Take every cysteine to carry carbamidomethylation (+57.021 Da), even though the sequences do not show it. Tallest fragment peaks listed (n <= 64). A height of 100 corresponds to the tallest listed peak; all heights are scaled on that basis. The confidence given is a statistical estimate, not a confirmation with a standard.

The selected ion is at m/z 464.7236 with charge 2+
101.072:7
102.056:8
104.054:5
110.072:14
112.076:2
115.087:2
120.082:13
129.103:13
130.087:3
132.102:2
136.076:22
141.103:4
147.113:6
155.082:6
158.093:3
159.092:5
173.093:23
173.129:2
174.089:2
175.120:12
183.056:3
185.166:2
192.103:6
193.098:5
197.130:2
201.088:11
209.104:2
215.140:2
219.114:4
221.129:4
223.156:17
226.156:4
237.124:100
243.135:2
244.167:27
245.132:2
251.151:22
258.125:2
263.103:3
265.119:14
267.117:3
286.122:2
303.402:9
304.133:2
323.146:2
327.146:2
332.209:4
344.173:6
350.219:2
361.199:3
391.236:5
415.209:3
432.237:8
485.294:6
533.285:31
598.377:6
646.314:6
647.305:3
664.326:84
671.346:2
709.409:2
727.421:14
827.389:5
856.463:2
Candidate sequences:
  TYMTAWR (confidence 0.99)
Mods: none
Chemical formula: C42H61N11O11S
Error: +5.8 ppm
Share of listed intensity explained: 58%
Backbone bonds with an ion: 6 of 6
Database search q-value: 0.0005
Protein match: Small ribosomal subunit protein bS16m (mRpS16, Q9V6Y3)
Position in protein: 104-110
Species: Drosophila melanogaster
Measured neutral mass: 927.433 Da
Peak assignments:
  104.05 immonium M
  136.08 immonium Y
  155.08 int(TA-H2O)
  158.09 y1-NH3
  159.09 immonium W
  173.09 int(TA)
  175.12 y1
  237.12 a2
  258.13 int(AW)
  265.12 b2
  286.12 int(MTA-H2O)
  304.13 int(MTA)
  344.17 y2-NH3
  361.20 y2
  415.21 y3-NH3
  432.24 y3
  533.29 y4
  646.31 y5-H2O
  647.31 y5-NH3
  664.33 y5
  827.39 y6

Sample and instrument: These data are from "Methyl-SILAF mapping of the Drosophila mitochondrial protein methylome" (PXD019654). This sample is of Drosophila melanogaster origin. The peptides come from proteins digested with trypsin. Precursor fragmentation: HCD.